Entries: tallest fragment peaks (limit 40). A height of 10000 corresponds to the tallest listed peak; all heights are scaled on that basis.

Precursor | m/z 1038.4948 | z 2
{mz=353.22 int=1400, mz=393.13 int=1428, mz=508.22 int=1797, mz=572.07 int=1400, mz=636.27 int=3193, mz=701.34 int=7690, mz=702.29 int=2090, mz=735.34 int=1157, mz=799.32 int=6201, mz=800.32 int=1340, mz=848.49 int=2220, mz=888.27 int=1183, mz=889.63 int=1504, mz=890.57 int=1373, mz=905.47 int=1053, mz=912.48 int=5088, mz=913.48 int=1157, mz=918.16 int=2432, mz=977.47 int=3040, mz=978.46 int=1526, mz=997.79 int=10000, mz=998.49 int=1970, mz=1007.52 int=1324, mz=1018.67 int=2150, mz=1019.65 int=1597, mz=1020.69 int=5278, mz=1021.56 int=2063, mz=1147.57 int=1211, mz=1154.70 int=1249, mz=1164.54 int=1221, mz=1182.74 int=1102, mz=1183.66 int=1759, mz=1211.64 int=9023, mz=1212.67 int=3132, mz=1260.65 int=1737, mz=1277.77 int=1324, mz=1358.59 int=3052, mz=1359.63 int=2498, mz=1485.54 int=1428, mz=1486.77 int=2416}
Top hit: QIQSNFFGLELYQDAM(ox)R (prob. 0.99)
PTMs: oxidation on M16; Mass error: -1.5 ppm; Matched intensity: 61%; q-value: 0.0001; Protein match: Large ribosomal subunit protein mL46 (Tb07.26A24.460, Q57X87); Residues: 109-125; Residues whose order the peaks leave open: Q1-I2, Q3-F6, L9-E10, A15-R17
Peak assignments:
| m/z | ion |
|---|---|
| 353.22 | b3-NH3 |
| 393.13 | y3 |
| 508.22 | y4 |
| 636.27 | y5 |
| 701.34 | b6-NH3 |
| 702.29 | b6-NH3 M+1 |
| 799.32 | y6 |
| 800.32 | y6 M+1 |
| 848.49 | b7-NH3 |
| 905.47 | b8-NH3 |
| 912.48 | y7 |
| 913.48 | y7 M+1 |
| 918.16 | y15++ |
| 1007.52 | a9 |
| 1147.57 | b10-NH3 |
| 1154.70 | y9 |
| 1164.54 | b10 |
| 1211.64 | y10 |
| 1212.67 | y10 M+1 |
| 1260.65 | b11-NH3 |
| 1277.77 | b11 |
| 1358.59 | y11 |
| 1359.63 | y11 M+1 |

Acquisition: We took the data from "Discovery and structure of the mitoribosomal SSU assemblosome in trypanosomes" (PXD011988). The sample is from Trypanosoma brucei brucei TREU927. Conditions of this sample: strain: TREU927; material: affinity-purified mitoribosomal small subunit assembly intermediate. Protease for the digest: trypsin. The instrument used was LTQ Orbitrap Elite. Fragment masses are of low resolution, good to about 0.5 m/z.